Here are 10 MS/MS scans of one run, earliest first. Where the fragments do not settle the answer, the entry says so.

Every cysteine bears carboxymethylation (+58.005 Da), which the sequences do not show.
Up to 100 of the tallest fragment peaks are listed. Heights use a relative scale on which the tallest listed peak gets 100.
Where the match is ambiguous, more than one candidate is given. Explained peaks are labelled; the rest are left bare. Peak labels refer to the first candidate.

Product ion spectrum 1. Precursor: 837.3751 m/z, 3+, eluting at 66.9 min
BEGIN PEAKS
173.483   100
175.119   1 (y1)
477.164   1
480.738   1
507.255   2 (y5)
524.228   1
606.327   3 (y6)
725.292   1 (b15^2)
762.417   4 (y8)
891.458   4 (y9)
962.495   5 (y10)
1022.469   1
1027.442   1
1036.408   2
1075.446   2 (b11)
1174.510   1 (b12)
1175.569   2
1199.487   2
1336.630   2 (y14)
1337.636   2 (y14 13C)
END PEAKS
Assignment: DSCKGDSGGPLVCGGVAEGVVTSGSR - 90%
Explained intensity: 20% | Cleavages seen: 9 of 25 | Residues whose order the peaks leave open: D1-L11, C13-G15, G19-V20, T22-S25

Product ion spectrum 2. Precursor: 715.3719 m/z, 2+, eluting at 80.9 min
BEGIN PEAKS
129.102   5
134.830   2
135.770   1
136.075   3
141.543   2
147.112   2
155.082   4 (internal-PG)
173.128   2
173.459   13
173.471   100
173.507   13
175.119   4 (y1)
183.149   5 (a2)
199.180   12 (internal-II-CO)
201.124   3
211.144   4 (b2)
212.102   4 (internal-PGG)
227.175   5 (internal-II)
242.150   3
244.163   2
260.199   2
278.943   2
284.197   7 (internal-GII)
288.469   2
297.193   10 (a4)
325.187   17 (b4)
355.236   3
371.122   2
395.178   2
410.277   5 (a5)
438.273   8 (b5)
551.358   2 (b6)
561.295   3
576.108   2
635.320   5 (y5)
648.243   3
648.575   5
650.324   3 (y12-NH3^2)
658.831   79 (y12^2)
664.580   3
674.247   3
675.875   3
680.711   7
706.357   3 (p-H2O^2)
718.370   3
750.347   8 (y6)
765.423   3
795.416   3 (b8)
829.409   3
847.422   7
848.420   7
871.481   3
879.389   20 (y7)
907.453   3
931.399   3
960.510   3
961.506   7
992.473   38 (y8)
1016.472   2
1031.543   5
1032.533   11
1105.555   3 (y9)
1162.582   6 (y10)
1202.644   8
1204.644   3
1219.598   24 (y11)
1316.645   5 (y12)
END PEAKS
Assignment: IPGGIIEDSCVLR - 99%
Explained intensity: 52% | Cleavages seen: 9 of 12 | Residues whose order the peaks leave open: S9-L12

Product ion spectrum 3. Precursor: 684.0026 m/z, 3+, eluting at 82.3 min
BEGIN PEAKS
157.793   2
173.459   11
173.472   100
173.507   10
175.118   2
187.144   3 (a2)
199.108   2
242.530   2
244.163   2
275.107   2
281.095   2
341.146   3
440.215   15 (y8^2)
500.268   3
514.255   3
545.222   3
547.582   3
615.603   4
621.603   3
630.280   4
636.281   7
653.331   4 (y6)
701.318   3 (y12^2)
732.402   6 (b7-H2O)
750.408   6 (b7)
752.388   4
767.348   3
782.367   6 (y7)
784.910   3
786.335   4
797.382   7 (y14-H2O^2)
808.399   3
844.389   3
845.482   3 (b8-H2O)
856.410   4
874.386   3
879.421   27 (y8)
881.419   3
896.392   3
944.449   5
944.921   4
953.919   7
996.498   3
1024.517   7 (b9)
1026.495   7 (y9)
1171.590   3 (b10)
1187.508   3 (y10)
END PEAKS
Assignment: ITHSPLTICFPEYTGANK - 90%
Explained intensity: 31% | Cleavages seen: 7 of 17 | Residues whose order the peaks leave open: I1-L6, Y13-K18

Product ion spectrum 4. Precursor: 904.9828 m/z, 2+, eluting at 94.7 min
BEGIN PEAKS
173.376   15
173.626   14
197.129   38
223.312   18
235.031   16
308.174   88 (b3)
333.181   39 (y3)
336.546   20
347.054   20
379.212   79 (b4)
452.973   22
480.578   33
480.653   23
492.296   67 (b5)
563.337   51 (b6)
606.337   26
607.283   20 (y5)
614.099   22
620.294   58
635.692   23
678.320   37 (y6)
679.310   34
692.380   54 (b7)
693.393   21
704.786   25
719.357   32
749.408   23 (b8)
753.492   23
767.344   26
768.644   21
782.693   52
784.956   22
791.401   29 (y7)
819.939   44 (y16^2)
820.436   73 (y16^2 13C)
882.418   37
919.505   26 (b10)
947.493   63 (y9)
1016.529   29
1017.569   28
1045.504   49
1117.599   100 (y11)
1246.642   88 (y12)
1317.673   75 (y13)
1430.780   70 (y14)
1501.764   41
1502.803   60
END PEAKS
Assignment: VAHALAEGLGVIACIGEK - 99%
Explained intensity: 55% | Cleavages seen: 13 of 17 | Residues whose order the peaks leave open: V1-A2, C14-I15, G16-K18

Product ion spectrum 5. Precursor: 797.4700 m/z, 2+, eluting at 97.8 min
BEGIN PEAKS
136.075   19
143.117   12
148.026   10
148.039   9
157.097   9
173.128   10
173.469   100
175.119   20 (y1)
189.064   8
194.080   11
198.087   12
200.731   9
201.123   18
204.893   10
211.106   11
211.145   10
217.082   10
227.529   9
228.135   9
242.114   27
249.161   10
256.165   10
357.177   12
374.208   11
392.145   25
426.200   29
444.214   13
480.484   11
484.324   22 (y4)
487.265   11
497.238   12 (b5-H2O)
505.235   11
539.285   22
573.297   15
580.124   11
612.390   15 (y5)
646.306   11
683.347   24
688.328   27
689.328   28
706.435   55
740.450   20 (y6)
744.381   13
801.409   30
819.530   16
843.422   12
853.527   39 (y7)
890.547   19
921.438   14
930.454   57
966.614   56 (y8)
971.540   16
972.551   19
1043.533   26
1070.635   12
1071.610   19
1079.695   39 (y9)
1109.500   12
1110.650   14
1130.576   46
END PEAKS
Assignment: EGTNLLLLQQPLVR - 99%
Explained intensity: 19% | Cleavages seen: 7 of 13 | Residues whose order the peaks leave open: E1-L5, P11-V13

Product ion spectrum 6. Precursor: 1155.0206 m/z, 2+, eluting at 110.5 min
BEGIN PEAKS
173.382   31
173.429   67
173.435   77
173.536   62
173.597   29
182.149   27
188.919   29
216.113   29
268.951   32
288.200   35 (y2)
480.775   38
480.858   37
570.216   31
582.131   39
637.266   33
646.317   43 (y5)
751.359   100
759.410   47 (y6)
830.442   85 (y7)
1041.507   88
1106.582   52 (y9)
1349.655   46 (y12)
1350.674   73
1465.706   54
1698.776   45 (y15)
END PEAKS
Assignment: GYDQFAYDGADYLALNEDLR - 90%
Explained intensity: 29% | Cleavages seen: 7 of 19 | Residues whose order the peaks leave open: G1-F5, A6-D8, G9-D11, Y12-L13, N16-D18, L19-R20

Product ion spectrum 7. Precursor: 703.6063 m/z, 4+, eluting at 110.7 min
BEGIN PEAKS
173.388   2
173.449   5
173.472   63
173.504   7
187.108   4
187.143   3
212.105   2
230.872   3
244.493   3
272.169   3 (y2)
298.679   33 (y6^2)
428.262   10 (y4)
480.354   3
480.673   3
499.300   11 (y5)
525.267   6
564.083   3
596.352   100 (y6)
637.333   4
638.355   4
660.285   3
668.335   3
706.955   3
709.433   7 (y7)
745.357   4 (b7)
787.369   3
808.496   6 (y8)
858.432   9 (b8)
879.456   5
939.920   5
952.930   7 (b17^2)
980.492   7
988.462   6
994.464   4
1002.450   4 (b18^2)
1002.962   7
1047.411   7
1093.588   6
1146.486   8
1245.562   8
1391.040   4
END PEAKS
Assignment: GYLGPEQLPDCLKGCDVVVIPAGVPR - 90%
Explained intensity: 50% | Cleavages seen: 9 of 25 | Residues whose order the peaks leave open: G1-Q7, P9-V17, G23-V24, P25-R26

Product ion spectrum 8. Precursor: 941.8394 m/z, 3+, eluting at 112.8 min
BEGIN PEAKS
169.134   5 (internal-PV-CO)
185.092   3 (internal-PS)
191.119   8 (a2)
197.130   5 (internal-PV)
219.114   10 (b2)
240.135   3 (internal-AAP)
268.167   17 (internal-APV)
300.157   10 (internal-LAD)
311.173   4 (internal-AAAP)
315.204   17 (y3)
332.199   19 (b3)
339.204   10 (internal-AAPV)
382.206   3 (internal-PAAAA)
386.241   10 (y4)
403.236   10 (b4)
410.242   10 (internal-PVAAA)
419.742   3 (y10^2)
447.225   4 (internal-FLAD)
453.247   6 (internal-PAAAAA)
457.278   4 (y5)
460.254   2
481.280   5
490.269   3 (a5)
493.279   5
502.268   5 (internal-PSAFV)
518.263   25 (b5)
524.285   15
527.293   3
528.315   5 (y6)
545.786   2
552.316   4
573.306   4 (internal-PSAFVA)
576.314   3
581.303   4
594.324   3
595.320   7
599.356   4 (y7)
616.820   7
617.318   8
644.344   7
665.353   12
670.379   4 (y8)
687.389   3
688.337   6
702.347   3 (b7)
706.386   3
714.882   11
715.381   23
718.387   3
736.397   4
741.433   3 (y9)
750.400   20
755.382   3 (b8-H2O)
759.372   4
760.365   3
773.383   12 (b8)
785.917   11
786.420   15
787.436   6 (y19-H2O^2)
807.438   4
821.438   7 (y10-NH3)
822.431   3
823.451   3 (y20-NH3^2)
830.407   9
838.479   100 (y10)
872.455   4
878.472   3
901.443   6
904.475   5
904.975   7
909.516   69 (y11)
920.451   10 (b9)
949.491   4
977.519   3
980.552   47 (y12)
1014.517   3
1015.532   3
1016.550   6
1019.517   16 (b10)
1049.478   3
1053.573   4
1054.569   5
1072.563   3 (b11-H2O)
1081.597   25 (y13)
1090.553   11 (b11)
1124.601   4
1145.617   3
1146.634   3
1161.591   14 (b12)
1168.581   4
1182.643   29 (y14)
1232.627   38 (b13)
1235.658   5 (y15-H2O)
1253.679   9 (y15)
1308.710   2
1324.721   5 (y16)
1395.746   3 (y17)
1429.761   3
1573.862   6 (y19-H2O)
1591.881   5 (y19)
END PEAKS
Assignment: AFLADPSAFVAAAPVAAATTAAPAAAAAAPAK - 99%
Explained intensity: 70% | Cleavages seen: 26 of 31 | Residues whose order the peaks leave open: A1-F2, P6-S7, P14-V15, P30-K32

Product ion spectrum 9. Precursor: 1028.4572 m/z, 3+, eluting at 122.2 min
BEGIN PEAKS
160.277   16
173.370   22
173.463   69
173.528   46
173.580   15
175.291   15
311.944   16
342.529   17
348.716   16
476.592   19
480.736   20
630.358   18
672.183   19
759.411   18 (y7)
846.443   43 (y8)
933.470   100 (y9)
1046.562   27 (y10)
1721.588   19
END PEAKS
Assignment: VDEFPLCGHMVSDEYEQLSSEALEAAR - 60%

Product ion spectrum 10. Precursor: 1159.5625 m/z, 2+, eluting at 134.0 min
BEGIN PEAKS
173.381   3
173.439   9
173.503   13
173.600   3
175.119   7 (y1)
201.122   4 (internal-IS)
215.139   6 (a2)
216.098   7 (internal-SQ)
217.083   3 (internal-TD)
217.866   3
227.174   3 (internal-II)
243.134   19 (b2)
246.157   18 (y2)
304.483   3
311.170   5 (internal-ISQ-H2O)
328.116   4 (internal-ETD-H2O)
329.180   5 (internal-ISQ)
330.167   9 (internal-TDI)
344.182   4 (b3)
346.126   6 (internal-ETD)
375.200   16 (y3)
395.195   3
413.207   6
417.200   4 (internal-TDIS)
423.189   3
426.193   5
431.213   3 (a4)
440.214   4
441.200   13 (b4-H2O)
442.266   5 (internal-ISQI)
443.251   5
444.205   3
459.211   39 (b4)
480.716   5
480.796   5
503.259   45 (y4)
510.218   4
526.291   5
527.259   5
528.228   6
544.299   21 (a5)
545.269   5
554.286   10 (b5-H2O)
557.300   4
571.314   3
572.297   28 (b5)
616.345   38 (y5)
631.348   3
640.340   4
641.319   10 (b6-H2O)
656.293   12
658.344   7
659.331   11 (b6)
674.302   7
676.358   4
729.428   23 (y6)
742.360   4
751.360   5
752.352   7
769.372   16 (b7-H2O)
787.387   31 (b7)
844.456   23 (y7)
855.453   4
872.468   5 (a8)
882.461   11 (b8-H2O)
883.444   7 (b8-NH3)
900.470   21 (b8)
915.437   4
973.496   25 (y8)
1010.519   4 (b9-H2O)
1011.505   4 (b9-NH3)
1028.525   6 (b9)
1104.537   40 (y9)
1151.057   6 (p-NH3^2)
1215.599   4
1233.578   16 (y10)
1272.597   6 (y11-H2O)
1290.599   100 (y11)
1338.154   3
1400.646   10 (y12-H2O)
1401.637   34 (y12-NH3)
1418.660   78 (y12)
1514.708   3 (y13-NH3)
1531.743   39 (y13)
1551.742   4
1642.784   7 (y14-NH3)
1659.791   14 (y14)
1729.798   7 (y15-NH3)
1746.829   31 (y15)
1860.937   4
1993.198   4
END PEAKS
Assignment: LETDISQIQGEMEDIIQEAR - 99%
Explained intensity: 83% | Cleavages seen: 18 of 19 | Residues whose order the peaks leave open: L1-E2

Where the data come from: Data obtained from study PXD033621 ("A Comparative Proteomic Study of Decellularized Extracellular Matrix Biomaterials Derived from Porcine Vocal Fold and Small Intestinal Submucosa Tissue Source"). The sample is from Sus scrofa. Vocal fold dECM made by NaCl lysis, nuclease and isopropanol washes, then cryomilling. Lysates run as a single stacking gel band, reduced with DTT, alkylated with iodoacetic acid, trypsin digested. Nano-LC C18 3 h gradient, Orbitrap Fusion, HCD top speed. Recorded for this sample: material: vocal fold; treatment: native (not decellularized). The protease used was trypsin. The measurements were made on Orbitrap Fusion.